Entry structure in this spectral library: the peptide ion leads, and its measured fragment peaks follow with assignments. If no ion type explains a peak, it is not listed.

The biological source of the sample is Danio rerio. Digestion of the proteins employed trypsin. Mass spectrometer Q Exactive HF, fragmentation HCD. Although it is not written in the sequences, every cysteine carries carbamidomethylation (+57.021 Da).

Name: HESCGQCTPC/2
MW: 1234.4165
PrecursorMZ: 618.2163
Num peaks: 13
110.072 64 H immonium
133.043 34 C(cam) immonium
179.049 186 y1
239.114 26 a2
267.109 63 b2
276.102 999 y2
346.119 20 CGQ internal
377.152 64 y3
514.172 31 b4
699.255 128 b6
859.279 65 b7
942.318 89 b8-H2O
960.330 109 b8
Conf.: 0.99